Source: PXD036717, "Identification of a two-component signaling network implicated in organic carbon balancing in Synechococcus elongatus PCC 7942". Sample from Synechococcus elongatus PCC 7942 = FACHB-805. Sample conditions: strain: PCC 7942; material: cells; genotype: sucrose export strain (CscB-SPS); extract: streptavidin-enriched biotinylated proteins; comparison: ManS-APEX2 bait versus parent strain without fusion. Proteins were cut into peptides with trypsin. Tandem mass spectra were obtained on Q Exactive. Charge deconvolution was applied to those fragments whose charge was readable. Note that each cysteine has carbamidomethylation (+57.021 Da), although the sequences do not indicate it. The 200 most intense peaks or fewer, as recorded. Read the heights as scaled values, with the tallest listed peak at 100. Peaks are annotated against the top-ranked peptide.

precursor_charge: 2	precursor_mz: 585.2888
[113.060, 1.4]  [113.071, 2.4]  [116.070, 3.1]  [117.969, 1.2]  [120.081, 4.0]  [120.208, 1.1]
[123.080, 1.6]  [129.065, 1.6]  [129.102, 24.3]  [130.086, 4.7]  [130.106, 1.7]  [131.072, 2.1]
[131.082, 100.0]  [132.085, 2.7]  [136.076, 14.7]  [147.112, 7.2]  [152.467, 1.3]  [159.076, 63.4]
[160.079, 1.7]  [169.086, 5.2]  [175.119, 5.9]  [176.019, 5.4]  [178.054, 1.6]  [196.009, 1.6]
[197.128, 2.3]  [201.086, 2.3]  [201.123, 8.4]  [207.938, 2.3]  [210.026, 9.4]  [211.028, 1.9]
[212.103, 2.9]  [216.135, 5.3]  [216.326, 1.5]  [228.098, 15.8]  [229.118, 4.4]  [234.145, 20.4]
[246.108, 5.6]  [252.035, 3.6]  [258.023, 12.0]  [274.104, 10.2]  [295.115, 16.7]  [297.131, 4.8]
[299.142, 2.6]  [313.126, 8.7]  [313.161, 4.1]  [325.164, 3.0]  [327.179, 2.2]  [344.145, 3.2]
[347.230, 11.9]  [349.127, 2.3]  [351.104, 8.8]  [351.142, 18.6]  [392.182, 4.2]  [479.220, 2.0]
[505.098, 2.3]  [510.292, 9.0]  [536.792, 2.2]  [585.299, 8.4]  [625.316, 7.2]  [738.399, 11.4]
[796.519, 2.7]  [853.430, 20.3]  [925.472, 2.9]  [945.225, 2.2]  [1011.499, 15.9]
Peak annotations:
ion	m/z
y1 +K	147.112
y2 +S	234.145
y3 +L	347.230
y4 +Y	510.292
y5 +D	625.316
y5 2+	313.161
y6 +I	738.399
y7 +D	853.430
y9 +SA	1011.499
b2 +SA	159.076
b3 +S	246.108
y1-H2O	129.102
y1-NH3	130.086
y2-H2O	216.135
b3-H2O	228.098
a2	131.082
int. LS	201.123
int. DI	229.118
int. SAD	274.104
int. DID	344.145
int. IDY	392.182
immonium Y	136.076
y1-H2O 13C	130.106
a2 13C	132.085
b2 13C	160.079
Possible identities:
- SASADIDYLSK: almost certain, 99%
Mods: none; Molecular formula: C50H80N12O20; Calculated monoisotopic mass: 1168.5612 Da; Error: +1.6 ppm; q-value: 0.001; From protein: Phycobilisome rod-core linker polypeptide (Synpcc7942_2030, Q31LK9); Precursor neutral mass: 1168.563 Da; Peptide ends: one end was not made by the enzyme; Order taken from the database: S1-A2